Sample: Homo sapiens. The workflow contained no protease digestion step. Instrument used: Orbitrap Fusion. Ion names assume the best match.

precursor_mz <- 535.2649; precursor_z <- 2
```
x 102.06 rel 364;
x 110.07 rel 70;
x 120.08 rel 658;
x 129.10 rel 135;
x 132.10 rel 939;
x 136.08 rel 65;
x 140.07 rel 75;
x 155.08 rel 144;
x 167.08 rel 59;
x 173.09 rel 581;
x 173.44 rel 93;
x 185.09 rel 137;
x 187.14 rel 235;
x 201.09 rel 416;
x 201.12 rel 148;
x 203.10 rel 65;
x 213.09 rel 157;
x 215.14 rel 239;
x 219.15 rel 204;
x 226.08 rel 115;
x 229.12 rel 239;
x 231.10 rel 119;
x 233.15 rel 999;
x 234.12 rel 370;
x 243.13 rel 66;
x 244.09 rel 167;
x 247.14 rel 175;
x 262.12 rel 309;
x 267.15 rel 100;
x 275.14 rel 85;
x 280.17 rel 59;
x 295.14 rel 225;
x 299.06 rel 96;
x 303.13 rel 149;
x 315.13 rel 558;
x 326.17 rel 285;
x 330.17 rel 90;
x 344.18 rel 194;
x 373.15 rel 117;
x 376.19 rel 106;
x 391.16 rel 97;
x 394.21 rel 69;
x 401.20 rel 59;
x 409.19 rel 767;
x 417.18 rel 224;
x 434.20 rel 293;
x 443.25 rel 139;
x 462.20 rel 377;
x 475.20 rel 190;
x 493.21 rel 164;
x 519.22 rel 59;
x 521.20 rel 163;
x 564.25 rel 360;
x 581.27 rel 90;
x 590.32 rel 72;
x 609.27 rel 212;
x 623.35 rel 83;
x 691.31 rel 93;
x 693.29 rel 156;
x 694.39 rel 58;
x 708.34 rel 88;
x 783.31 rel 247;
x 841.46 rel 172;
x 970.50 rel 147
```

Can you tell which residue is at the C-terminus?
L/I (leucine or isoleucine).

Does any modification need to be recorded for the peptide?
No.

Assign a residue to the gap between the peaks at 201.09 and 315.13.
Subtraction gives 114.04, which matches the residue mass of asparagine (N) (114.04).

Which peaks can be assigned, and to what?
y1	132.10
y2	233.15
b2	201.09
b3	315.13
b4	462.20
b5	609.27
b6	708.34
y2-H2O	215.14
y3-H2O	344.18
y4-H2O	443.25
y5-H2O	590.32
b6-NH3	691.31
a2	173.09
a4	434.20
a5	581.27
int VE-CO	201.12
int ET-CO	203.10
int ET-H2O	213.09
int FV-CO	219.15
int EN-H2O	226.08
int VE	229.12
int ET	231.10
int NF-CO	234.12
int EN	244.09
int FV	247.14
int NF	262.12
int FF-CO	267.15
int FF	295.14
int VET	330.17
int ENF-H2O	373.15
int FVE	376.19
int ENF	391.16
int FFV	394.21
int NFF	409.19
immonium E	102.06
immonium F	120.08

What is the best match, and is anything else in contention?
AENFFVETL
Reliability: 99%

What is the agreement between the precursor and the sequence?
Computed m/z 535.2637, giving +2.3 ppm error.

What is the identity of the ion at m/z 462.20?
The peak at m/z 462.20 comes from b4, that is, the first 4 residues (AENF), charge 1+.